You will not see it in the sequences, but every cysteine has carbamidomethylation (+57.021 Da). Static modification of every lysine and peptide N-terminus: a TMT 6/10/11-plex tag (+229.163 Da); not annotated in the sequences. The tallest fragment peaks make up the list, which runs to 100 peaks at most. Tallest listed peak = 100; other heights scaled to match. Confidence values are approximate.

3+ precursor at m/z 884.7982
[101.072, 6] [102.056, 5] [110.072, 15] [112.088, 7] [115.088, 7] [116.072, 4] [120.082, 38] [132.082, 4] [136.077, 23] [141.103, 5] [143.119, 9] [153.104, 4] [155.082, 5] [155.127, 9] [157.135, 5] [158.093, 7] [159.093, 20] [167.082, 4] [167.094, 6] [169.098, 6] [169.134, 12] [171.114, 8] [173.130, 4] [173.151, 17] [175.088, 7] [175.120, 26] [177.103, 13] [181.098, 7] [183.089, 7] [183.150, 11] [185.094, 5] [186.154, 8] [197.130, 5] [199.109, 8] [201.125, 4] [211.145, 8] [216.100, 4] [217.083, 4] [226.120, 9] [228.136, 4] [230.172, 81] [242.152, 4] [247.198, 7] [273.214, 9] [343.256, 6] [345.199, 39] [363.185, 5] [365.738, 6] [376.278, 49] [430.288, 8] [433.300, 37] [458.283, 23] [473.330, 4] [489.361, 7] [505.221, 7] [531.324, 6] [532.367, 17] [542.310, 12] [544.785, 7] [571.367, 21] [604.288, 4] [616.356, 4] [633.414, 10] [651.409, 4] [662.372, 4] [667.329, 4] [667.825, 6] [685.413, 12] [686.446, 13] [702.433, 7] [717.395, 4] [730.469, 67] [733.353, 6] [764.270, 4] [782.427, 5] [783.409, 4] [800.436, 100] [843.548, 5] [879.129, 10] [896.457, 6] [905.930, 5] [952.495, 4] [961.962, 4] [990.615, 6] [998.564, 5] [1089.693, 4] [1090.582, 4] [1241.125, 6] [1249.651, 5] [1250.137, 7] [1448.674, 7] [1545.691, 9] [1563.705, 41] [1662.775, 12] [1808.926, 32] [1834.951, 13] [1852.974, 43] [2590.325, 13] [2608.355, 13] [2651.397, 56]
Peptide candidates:
- DLINDPVWNNDVFLPTVGK with a calcium ion in place of two protons (+37.947 Da); the site is not settled (90%)
Organism: Cupriavidus necator; Observed mass: 2651.373 Da
Fragment matches:
120.082 → imm. F
159.093 → imm. W
169.134 → PV-28 internal
171.114 → PT-28 internal
173.130 → TV-28 internal
181.098 → PT-18 internal
183.150 → LP-28 internal
197.130 → PV internal
199.109 → PT internal
201.125 → TV internal
211.145 → LP internal
228.136 → IN internal
230.172 → tag ion
345.199 → b1
365.738 → y5^2+
376.278 → y1
430.288 → a2
433.300 → y2
458.283 → b2
532.367 → y3
571.367 → b3
633.414 → y4
685.413 → b4
730.469 → y5
764.270 → PVWNND[Cation:Ca] internal
782.427 → b5-18
783.409 → b5-17
800.436 → b5
843.548 → y6
879.129 → precursor-17^3+
990.615 → y7
1089.693 → y8
1545.691 → b11-18
1563.705 → b11
1662.775 → b12
1834.951 → y14-18
1852.974 → y14

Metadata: Species of origin: Cupriavidus necator H16. The sample: strain: H16; material: cells. The peptides come from proteins digested with trypsin. Data acquired on Q Exactive. Processing: isotope clusters collapsed and converted to charge 1; other peaks left as measured.